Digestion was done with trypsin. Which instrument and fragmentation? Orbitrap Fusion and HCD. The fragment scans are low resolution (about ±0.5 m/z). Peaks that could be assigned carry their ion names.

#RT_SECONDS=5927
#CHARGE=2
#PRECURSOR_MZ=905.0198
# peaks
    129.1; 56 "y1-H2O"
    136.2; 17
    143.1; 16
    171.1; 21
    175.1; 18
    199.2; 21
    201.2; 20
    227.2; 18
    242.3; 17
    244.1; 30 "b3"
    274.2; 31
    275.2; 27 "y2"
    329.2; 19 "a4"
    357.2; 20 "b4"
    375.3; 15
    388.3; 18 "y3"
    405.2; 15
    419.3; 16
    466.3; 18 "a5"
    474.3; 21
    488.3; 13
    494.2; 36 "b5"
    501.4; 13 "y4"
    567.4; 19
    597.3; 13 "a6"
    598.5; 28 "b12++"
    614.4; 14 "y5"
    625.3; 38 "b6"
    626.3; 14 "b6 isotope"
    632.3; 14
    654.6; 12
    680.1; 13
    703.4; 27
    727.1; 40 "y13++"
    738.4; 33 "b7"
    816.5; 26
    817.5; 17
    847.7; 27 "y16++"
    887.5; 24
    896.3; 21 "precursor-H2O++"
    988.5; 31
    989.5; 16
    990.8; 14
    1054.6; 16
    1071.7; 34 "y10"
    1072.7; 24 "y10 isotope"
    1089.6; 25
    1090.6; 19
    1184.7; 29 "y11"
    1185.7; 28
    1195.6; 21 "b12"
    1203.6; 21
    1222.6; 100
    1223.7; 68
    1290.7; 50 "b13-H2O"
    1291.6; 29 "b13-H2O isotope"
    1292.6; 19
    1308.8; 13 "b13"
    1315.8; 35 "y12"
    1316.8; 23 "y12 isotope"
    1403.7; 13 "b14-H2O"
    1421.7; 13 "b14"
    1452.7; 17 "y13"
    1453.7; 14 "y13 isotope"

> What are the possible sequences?
  DGALHMIGSLAEILLKK (very strong)

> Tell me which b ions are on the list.
b3, b4, b5, b6, b7, b12, b13 and b14.

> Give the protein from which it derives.
Importin-7 (IPO7, O95373), residues 430 to 446.

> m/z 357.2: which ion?
You are looking at b4 at m/z 357.2, which corresponds to the first 4 residues (DGAL), charge 1+.

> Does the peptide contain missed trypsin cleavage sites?
Cleavage was missed after K16, for a total of 1.